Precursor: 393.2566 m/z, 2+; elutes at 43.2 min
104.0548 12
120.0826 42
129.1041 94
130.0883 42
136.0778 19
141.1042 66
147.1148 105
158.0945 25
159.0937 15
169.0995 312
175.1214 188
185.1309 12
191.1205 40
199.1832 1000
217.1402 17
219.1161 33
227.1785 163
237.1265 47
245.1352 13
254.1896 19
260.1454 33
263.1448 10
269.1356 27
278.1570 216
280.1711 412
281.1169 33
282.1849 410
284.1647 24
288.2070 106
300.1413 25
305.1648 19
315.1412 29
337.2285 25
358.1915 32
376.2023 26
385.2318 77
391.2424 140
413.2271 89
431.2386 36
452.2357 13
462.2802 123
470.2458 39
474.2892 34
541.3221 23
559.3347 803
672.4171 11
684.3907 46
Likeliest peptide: LIPAIMK (confidence 99%)
Mods: none; Formula: C37H68N8O8S; Error: +13.4 ppm; Matched intensity: 79%; Backbone bonds with an ion: 6 of 6; Protein: DEAD-box ATP-dependent RNA helicase CshB (cshB, A0A2R8A1F1); Location: 33-39; Taxon: Carnobacterium divergens; Measured neutral mass: 784.499 Da
Fragment matches:
104.0548 12 = imm(M)
120.0826 42 = unknown
129.1041 94 = y1-H2O
130.0883 42 = y1-NH3
136.0778 19 = unknown
141.1042 66 = int. PA-CO
147.1148 105 = y1
158.0945 25 = unknown
159.0937 15 = unknown
169.0995 312 = int. PA
175.1214 188 = unknown
185.1309 12 = int. AI
191.1205 40 = unknown
199.1832 1000 = a2
217.1402 17 = int. IM-CO
219.1161 33 = unknown
227.1785 163 = b2
237.1265 47 = unknown
245.1352 13 = int. IM
254.1896 19 = unknown
260.1454 33 = y2-H2O
263.1448 10 = unknown
269.1356 27 = unknown
278.1570 216 = y2
280.1711 412 = y5^2
281.1169 33 = unknown
282.1849 410 = int. IPA
284.1647 24 = unknown
288.2070 106 = unknown
300.1413 25 = unknown
305.1648 19 = unknown
315.1412 29 = unknown
337.2285 25 = unknown
358.1915 32 = unknown
376.2023 26 = unknown
385.2318 77 = unknown
391.2424 140 = y3
413.2271 89 = int. PAIM
431.2386 36 = unknown
452.2357 13 = unknown
462.2802 123 = y4
470.2458 39 = unknown
474.2892 34 = unknown
541.3221 23 = unknown
559.3347 803 = y5
672.4171 11 = y6
684.3907 46 = unknown

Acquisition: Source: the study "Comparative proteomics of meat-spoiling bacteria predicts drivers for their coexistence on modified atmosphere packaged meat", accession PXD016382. Experimental condition: material: bacterial cells; medium: meat simulation medium; time: exponential growth phase. Proteins were digested with trypsin. Precursors were fragmented using HCD; instrument: Q Exactive HF-X.